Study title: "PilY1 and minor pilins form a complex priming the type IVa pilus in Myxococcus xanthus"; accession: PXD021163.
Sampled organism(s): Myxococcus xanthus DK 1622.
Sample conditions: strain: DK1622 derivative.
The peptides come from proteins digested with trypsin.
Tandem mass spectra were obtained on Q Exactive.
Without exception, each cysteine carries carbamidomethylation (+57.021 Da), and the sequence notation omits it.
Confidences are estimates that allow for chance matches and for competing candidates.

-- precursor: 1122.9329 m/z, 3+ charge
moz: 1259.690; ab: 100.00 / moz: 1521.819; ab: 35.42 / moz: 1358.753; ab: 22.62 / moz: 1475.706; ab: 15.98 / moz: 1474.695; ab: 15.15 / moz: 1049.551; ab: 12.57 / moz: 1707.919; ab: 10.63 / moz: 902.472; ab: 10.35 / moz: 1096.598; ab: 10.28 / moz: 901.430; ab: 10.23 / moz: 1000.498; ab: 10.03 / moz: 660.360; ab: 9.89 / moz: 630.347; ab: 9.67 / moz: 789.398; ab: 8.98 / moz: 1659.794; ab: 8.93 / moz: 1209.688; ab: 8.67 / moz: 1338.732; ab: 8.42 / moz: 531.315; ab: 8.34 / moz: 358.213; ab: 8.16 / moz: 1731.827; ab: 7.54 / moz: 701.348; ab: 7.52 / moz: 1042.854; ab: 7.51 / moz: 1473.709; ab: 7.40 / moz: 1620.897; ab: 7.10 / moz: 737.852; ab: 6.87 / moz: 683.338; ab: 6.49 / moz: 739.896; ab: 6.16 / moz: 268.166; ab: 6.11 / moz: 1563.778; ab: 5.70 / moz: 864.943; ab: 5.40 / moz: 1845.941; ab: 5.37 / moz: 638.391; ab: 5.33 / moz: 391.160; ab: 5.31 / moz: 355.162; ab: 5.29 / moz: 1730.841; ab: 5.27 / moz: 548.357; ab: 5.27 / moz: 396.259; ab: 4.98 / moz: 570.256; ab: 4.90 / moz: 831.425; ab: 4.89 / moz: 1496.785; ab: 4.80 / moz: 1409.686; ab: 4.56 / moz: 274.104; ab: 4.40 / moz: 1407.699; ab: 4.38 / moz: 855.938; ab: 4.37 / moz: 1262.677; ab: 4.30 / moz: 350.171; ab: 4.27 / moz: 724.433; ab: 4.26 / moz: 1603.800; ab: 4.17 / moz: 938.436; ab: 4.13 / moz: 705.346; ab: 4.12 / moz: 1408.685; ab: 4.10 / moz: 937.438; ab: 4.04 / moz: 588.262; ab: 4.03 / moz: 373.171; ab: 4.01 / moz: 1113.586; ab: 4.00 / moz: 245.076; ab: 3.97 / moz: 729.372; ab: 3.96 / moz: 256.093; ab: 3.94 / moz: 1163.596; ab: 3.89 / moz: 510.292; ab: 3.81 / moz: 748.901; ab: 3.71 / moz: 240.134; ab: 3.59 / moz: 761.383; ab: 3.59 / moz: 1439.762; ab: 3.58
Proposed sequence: GDTVSGALKPAVLETGYSVYVPLFIEEGDVLK
Chance of being right: 99%
Mods: none
Molecular formula: C155H244N34O49
Precursor mass error: +3.6 ppm
Intensity explained: 66%
Backbone bonds with an ion: 19 of 31
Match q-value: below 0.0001
From protein: Elongation factor P (efp, Q1D0B7)
Taxon: Myxococcus xanthus
Observed mass: 3365.777 Da
Order not fixed by the main ion series: G1-T3, S5-A7, K9-V12, P22-L23, G28-K32
Fragment ions: 256.093 b3-18 | 268.166 internal PAV | 274.104 b3 | 350.171 internal YSV | 355.162 b4-18 | 358.213 internal PLF | 373.171 b4 | 396.259 internal KPAV | 510.292 internal PAVLE | 531.315 y5 | 570.256 b7-18 | 588.262 b7 | 630.347 y11^2+ | 660.360 y6 | 683.338 b8-18 | 701.348 b8 | 739.896 b16-18^2+ | 748.901 b16^2+ | 789.398 y7 | 864.943 b18-18^2+ | 902.472 y8 | 1049.551 y9 | 1096.598 b12 | 1209.688 b13 | 1259.690 y11 | 1338.732 b14 | 1358.753 y12 | 1439.762 b15 | 1496.785 b16 | 1521.819 y13 | 1620.897 y14 | 1707.919 y15 | 1845.941 b19